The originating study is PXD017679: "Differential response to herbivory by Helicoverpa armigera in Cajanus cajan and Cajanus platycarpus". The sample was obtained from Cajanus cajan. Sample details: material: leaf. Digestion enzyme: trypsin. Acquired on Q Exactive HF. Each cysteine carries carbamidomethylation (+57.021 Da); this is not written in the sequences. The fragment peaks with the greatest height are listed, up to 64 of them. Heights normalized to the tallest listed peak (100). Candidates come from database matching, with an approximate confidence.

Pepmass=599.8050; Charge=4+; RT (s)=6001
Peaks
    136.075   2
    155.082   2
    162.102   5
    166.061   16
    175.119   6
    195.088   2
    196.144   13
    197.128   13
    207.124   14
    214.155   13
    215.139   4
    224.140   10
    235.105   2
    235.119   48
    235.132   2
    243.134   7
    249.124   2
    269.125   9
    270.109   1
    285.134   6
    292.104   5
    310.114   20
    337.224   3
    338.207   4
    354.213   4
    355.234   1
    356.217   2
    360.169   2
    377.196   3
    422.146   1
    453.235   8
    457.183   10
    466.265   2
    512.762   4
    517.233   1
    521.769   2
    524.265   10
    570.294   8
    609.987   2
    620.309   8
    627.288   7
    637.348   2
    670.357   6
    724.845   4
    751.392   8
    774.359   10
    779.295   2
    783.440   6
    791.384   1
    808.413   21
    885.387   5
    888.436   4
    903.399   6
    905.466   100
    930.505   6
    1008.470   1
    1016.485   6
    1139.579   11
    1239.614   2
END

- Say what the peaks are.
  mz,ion
175.12,y1+ +R
377.20,y3+ +AM
524.27,y4+ +F
637.35,y5+ +I
751.39,y6+ +N
808.41,y7+ +G
905.47,y8+ +P
453.24,y8++
521.77,y9++ +H
1139.58,y10+ +P
570.29,y10++
724.85,y13++ +HGD
355.23,b3+ +QLL
360.17,y3-NH3+
791.38,y7-NH3+
888.44,y8-NH3+
224.14,b2-H2O+
337.22,b3-H2O+
338.21,b3-NH3+
466.27,b4-H2O+
670.36,b6-H2O+
783.44,b7-H2O+
930.51,b8-H2O+
1239.61,b11-H2O+
620.31,b11-H2O++
214.16,a2+
155.08,internal-PG
195.09,internal-HG
207.12,internal-PH-CO
215.14,internal-LE-CO
235.12,internal-PH
243.13,internal-LE
269.13,internal-PGN
270.11,internal-GDP
285.13,internal-FH
310.11,internal-HGD
356.22,internal-LLE
457.18,internal-FHGD

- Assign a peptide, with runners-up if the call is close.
  1. QLLEFGLFHGDPHPGNIFAMR 99%

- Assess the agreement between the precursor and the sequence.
  The computed m/z is 599.8047; the error is therefore +0.6 ppm.

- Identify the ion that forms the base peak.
  At m/z 905.466: y8+, corresponding to the last 8 residues (PGNIFAMR), charge 1+.

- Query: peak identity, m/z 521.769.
  Identity of m/z 521.769: y9++ - the last 9 residues (HPGNIFAMR), charge 2+.

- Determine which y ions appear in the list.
  y1, y3, y4, y5, y6, y7, y8, y9, y10 and y13.